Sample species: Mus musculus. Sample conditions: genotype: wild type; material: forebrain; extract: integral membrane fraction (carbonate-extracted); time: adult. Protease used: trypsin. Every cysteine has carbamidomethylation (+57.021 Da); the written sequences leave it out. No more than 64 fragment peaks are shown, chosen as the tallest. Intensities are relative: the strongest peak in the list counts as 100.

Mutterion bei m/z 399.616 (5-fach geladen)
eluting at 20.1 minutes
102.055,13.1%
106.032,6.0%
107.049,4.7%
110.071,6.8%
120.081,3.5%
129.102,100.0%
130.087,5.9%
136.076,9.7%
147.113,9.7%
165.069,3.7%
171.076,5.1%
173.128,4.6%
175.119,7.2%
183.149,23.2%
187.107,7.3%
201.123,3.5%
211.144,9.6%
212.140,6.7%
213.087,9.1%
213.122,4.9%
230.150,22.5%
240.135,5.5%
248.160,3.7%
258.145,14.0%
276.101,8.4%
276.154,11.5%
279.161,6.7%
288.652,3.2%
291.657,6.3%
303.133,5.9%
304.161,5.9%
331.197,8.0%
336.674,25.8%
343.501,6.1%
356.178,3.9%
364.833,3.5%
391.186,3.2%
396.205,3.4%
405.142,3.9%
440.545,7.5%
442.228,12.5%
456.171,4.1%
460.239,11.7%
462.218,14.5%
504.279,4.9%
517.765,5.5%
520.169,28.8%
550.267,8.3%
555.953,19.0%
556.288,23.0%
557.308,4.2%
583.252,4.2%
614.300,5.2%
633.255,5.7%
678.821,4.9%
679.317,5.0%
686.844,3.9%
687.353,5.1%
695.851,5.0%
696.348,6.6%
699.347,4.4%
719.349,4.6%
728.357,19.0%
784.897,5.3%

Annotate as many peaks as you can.
immonium E 102.06, immonium H 110.07, y1-H2O 129.10, y1-NH3 130.09, y1 147.11, a2 173.13, b2 201.12, y2-H2O 258.15, y2 276.15, y5^2 288.65, y3 391.19, y14^3 555.95, y14^3 iso1 556.29, y10^2 614.30, y11^2 678.82, y11^2 iso1 679.32, y12-H2O^2 719.35, y12^2 728.36, y13^2 784.90

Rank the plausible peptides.
VTKPIVEKHEQEGKDEK (high)

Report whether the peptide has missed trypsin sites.
After K8 and K14; 2 in total.